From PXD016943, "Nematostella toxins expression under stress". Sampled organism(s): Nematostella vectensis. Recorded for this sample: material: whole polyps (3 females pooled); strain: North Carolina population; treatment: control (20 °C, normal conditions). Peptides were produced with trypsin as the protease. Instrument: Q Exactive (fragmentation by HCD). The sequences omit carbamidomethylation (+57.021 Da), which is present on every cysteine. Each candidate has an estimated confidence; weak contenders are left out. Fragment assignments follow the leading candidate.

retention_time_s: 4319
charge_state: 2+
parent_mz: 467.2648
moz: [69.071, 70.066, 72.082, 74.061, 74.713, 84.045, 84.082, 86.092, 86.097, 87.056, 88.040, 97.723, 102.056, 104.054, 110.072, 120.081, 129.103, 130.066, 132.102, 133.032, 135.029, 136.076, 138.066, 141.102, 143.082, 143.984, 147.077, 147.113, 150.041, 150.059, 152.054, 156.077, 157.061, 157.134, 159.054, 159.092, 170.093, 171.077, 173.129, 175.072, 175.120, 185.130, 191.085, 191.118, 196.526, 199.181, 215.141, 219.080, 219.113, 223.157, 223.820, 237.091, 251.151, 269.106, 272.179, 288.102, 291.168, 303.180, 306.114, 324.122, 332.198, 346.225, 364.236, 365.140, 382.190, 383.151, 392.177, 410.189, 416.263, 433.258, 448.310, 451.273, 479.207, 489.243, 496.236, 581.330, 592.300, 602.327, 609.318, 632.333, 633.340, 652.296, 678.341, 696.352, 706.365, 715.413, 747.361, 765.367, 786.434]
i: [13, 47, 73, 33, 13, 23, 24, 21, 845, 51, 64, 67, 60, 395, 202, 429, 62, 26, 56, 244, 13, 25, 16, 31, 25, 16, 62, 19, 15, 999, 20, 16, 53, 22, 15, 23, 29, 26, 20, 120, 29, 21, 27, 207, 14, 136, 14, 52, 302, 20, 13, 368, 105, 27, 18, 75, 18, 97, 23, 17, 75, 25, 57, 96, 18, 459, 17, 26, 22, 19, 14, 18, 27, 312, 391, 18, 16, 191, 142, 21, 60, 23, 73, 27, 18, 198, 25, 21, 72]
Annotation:
175.120,y1+
303.180,y2+
489.243,y4+
602.327,y5+
715.413,y6+
219.113,b2+
332.198,b3+
191.118,a2+
84.045,E-H2O immonium
86.097,L/I immonium
102.056,E immonium
120.081,F immonium
Call: FALIGEQR
P(correct): 98%
Chemical formula: C42H68N12O12
Calculated monoisotopic mass: 932.5080 Da
Precursor error: +7.6 ppm
Share of listed intensity explained: 33%
Bonds covered: 5 of 7
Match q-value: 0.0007
Order not shown by the fragments: F1-A2, G5-E6